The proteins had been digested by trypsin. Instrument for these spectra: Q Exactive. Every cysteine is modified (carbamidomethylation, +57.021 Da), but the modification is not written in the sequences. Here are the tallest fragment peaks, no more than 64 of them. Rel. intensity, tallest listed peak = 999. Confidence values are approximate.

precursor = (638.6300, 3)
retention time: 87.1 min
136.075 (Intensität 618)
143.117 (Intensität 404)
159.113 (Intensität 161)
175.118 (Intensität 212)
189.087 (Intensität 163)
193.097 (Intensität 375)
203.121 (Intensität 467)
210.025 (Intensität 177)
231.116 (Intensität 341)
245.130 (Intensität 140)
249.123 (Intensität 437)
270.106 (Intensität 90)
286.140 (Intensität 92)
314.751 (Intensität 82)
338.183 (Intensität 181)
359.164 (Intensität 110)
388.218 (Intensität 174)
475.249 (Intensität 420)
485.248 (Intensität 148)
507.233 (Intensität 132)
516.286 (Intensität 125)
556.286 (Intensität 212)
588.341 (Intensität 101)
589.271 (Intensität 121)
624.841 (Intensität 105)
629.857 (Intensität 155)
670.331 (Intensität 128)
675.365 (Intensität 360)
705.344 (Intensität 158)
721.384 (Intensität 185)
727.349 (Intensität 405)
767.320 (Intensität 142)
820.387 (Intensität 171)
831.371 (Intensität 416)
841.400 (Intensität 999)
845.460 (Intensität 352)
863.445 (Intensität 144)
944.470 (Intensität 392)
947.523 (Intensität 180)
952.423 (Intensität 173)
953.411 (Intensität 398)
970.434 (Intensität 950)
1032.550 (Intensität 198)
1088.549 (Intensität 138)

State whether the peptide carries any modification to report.
Modifications to report: none.

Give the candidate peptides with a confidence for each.
MVGTEAQNIENGNAFYR
How sure: 0.99

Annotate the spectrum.
175.118 -> y1, 338.183 -> y2, 485.248 -> y3, 556.286 -> y4, 670.331 -> y5, 727.349 -> y6, 841.400 -> y7, 970.434 -> y8, 231.116 -> b2, 589.271 -> b6, 831.371 -> b8, 952.423 -> y8-H2O, 953.411 -> y8-NH3, 203.121 -> a2, 136.075 -> imm Y

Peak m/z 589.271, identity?
Ion: b6. m/z: 589.271. Corresponds to the first 6 residues (MVGTEA), charge 1+.